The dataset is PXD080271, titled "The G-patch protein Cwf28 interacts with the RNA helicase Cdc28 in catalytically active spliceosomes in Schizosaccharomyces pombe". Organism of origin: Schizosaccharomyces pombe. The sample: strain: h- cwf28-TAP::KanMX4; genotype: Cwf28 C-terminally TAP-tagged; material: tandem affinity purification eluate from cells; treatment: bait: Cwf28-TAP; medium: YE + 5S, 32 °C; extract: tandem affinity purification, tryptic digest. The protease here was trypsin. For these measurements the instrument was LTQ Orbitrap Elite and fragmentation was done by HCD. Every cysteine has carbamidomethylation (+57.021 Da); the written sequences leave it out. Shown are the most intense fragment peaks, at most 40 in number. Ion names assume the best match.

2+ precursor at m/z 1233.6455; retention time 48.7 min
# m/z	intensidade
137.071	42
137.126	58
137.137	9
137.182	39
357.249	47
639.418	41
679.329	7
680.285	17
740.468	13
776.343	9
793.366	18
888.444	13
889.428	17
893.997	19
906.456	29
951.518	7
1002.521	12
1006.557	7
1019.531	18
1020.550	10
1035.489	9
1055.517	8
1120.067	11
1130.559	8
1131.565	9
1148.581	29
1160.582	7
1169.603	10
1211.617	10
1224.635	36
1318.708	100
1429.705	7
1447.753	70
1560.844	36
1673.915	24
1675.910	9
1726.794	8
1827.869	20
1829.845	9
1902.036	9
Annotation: 357.249 -> y3+ +PLK | 639.418 -> y6+ +PGK | 740.468 -> y7+ +T | 1006.557 -> y9+ +HE | 1318.708 -> y12+ +PQS | 1447.753 -> y13+ +E | 1560.844 -> y14+ +I | 1673.915 -> y15+ +L | 893.997 -> y16++ +L | 1902.036 -> y17+ +D | 951.518 -> y17++ | 1120.067 -> y20++ +SSY | 680.285 -> b6+ | 793.366 -> b7+ +L | 906.456 -> b8+ +L | 1019.531 -> b9+ +I | 1148.581 -> b10+ +E | 1726.794 -> b15+ | 1827.869 -> b16+ +T | 1055.517 -> b19++ +PGK | 1160.582 -> b21++ +PL | 776.343 -> b7-NH3+ | 888.444 -> b8-H2O+ | 889.428 -> b8-NH3+ | 1002.521 -> b9-NH3+ | 1130.559 -> b10-H2O+ | 1131.565 -> b10-NH3+ | 1224.635 -> prec-H2O++
Candidates:
1. LNSSYDLLIEPQSHETPGKPLK: 99%
Modified residues: none
Theoretical neutral mass: 2465.2802 Da
Mass error: -1.5 ppm
Share of listed intensity explained: 75%
Bond coverage: 12 of 21
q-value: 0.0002
Source protein: Pre-mRNA-splicing factor ATP-dependent RNA helicase-like protein cdc28 (cdc28, Q10752)
Residues: 93-114
Order not shown by the fragments: L1-N2, S3-Y5, P11-S13, H14-E15, P17-K19, P20-L21